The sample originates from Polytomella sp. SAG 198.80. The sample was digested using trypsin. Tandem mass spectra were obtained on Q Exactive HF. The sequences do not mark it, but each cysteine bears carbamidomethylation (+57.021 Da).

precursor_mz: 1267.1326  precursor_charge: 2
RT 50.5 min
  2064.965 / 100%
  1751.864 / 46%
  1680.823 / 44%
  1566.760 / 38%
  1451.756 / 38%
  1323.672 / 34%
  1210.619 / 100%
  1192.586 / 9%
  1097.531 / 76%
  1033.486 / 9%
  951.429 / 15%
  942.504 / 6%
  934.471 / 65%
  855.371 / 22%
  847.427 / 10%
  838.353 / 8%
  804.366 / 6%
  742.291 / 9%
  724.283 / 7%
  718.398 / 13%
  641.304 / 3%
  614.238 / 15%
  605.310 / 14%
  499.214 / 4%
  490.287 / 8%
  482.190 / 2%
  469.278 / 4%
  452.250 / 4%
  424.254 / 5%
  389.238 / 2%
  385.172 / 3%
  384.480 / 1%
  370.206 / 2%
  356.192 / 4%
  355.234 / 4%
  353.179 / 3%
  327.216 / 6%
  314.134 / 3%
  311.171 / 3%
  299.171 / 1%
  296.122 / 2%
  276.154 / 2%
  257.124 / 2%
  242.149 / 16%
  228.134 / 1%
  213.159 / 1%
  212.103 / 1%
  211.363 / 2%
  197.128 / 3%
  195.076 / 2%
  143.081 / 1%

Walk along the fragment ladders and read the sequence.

A neutral mass of 2532.251 Da follows from the precursor at m/z 1267.1326 with charge 2+.

y series, read from the C-terminus, starting from water plus a proton (19.018):
y2 276.154: +257.136 = a gap that may be A + W, or E + K, or R + T (this step gives no order)
y3 389.238: +113.084 = L/I
y4 490.287: +101.049 = T
y5 605.310: +115.023 = D
y6 718.398: +113.088 = L/I
y7 847.427: +129.029 = E
y8 934.471: +87.044 = S
y9 1097.531: +163.060 = Y
y10 1210.619: +113.088 = L/I
y12 1451.756: +241.137 = a gap that may be L/I + Q (this step gives no order)
y14 1680.823: +229.067 = a gap that may be D + N (this step gives no order)
y15 1751.864: +71.041 = A
Whole peptide (MH+) minus the last y ion: 781.39 = unidentified residues

b series (read from the N-terminus; start 1.007, a proton):
b2 143.081: +142.074 = tentatively A + A
b3 242.149: +99.068 = V
b4 355.234: +113.085 = L/I
b5 469.278: +114.044 = N
b 1323.672: +854.394 = unidentified residues

b 469.278 plus y 1751.864 differs from the neutral mass plus two protons by 313.12 = unidentified residues

Partial sequence: [gap 142.074]VLN[gap 313.12]A[gap 229.067][gap 241.137]LYSELDTL[gap 257.136]. I and L are not distinguished.

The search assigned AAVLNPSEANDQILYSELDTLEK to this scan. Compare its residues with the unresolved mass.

142.074 Da is AA, whose residues add up to 142.074.
313.12 Da is PSE, whose residues add up to 313.127.
229.067 Da is ND, whose residues add up to 229.070.
241.137 Da is QI, whose residues add up to 241.143.
257.136 Da is EK, whose residues add up to 257.138.
Calculated mass 2532.260 Da; observed 2532.251 Da.

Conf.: almost certain, 99%
Peak identities:
143.081 → b2
212.103 → int(NP)
213.159 → int(VL)
228.134 → int(LN)
242.149 → b3
276.154 → y2
296.122 → int(PSE-H2O)
314.134 → int(PSE)
355.234 → b4
385.172 → int(PSEA)
389.238 → y3
424.254 → int(VLNP)
452.250 → b5-NH3
469.278 → b5
490.287 → y4
499.214 → int(PSEAN)
605.310 → y5
614.238 → int(PSEAND)
718.398 → y6
847.427 → y7
934.471 → y8
1097.531 → y9
1210.619 → y10
1323.672 → b13
1451.756 → y12
1566.760 → y13
1680.823 → y14
1751.864 → y15
2064.965 → y18